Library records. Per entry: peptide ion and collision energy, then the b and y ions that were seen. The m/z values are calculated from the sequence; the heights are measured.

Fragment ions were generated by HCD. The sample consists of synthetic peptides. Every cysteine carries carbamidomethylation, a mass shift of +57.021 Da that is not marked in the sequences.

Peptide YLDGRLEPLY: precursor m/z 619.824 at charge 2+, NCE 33
847.4308 | 1.00 [b(7)]
962.4942 | 0.81 [y(8)]
182.0812 | 0.33 [y(1)]
1057.5676 | 0.26 [b(9)]
392.2180 | 0.22 [y(3)]
472.7455 | 0.20 [b(8)^2]
277.1547 | 0.18 [b(2)]
1075.5782 | 0.15 [y(9)]
944.4836 | 0.10 [b(8)]
295.1652 | 0.08 [y(2)]
424.2191 | 0.08 [b(7)^2]
605.3042 | 0.08 [b(5)]
718.3882 | 0.07 [b(6)]
529.2875 | 0.02 [b(9)^2]

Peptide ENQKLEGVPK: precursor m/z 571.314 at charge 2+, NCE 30
244.1656 | 1.00 [y(2)]
642.3821 | 0.15 [y(6)]
898.4629 | 0.13 [b(8)]
770.4771 | 0.10 [y(7)]
400.2554 | 0.09 [y(4)]
529.2980 | 0.09 [y(5)]
147.1128 | 0.08 [y(1)]
506.7929 | 0.08 [y(9)^2]
244.0928 | 0.04 [b(2)]
372.1514 | 0.03 [b(3)]
613.3304 | 0.03 [b(5)]
742.3730 | 0.03 [b(6)]
799.3945 | 0.03 [b(7)]
449.7715 | 0.02 [y(8)^2]
343.2340 | 0.01 [y(3)]
500.2463 | 0.01 [b(4)]

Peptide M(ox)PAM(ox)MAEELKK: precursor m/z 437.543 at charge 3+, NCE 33
463.1680 | 1.00 [b(4)]
646.3770 | 0.65 [y(5)]
147.1128 | 0.49 [y(1)]
275.2078 | 0.49 [y(2)]
517.3344 | 0.37 [y(4)]
316.1326 | 0.35 [b(3)]
388.2918 | 0.35 [y(3)]
717.4141 | 0.35 [y(6)]
594.2084 | 0.28 [b(5)]
245.0954 | 0.22 [b(2)]
582.2936 | 0.16 [y(10)^2]
359.2107 | 0.15 [y(6)^2]
848.4546 | 0.15 [y(7)]
194.6496 | 0.13 [y(3)^2]
498.2487 | 0.09 [y(8)^2]
424.7310 | 0.06 [y(7)^2]
533.7672 | 0.06 [y(9)^2]
665.2455 | 0.04 [b(6)]
259.1708 | 0.03 [y(4)^2]
323.6921 | 0.03 [y(5)^2]
995.4900 | 0.03 [y(8)]
1066.5271 | 0.02 [y(9)]

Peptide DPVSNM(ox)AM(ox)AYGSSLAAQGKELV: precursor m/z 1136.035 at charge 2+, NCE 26
545.3293 | 1.00 [y(5)]
744.4250 | 0.75 [y(7)]
1077.4957 | 0.75 [b(21)^2]
1159.6317 | 0.70 [y(12)]
1020.9537 | 0.56 [b(20)^2]
815.4622 | 0.53 [y(8)]
980.4612 | 0.49 [y(19)^2]
1112.4387 | 0.46 [b(10)]
673.3879 | 0.43 [y(6)]
660.2657 | 0.37 [b(6)]
312.1554 | 0.36 [b(3)]
731.3029 | 0.35 [b(7)]
1322.6951 | 0.31 [y(13)]
949.3754 | 0.30 [b(9)]
1015.5782 | 0.27 [y(10)]
878.3383 | 0.26 [b(8)]
1078.5217 | 0.20 [y(21)^2]
1393.7322 | 0.19 [y(14)]
399.1874 | 0.18 [b(4)]
928.5462 | 0.17 [y(9)]
488.3079 | 0.16 [y(4)]
1102.6102 | 0.14 [y(11)]
936.9451 | 0.13 [y(18)^2]
513.2303 | 0.12 [b(5)]
213.0870 | 0.11 [b(2)]
1256.4922 | 0.10 [b(12)]
1169.4602 | 0.08 [b(11)]
1456.6083 | 0.07 [b(14)]
1527.6454 | 0.07 [b(15)]